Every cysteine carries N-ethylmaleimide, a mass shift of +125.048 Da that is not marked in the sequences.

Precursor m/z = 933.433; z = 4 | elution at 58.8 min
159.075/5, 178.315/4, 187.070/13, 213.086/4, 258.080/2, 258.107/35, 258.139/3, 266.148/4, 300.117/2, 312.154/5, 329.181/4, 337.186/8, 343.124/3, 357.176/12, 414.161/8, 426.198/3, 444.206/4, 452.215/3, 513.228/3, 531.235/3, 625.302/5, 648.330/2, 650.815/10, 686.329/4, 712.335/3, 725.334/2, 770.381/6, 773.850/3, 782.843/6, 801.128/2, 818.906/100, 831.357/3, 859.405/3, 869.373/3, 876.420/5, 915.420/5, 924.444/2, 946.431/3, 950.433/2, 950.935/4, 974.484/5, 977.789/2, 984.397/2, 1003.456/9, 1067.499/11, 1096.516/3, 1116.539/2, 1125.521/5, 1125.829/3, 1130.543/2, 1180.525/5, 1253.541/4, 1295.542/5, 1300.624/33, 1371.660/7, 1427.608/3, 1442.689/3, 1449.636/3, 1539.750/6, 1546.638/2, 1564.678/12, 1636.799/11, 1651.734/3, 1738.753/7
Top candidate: DAAVSSPTAN(+0.98)GTSSHSSGPAPVDPPAAPSLGSFSPSHER (fair)
Precursor neutral mass: 3729.703 Da
Assignments:
159.075	a2
187.070	b2
213.086	int. DP
258.107	b3
266.148	int. PAP
312.154	int. PVD
329.181	a4
337.186	int. PPAA
357.176	b4
426.198	b5-H2O
444.206	b5
513.228	b6-H2O
531.235	b6
625.302	y5
650.815	y12++
686.329	y13++
712.335	y6
770.381	y15++
818.906	y16++
859.405	y7
876.420	y17++
946.431	y8
974.484	y19++
977.789	y30+++
1003.456	y9
1067.499	y33+++
1096.516	y34+++
1116.539	y10
1125.521	y35+++
1130.543	y23++
1180.525	b26++
1300.624	y12
1371.660	y13
1442.689	y14
1539.750	y15
1636.799	y16

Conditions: Species in the dataset: Yarrowia lipolytica and Rhodotorula toruloides. Sample conditions: strain: IFO0880; material: cells; method: label-free data-dependent acquisition, Orbitrap Fusion Lumos. Enzyme used for proteolysis: trypsin. The peptide ions were fragmented by HCD.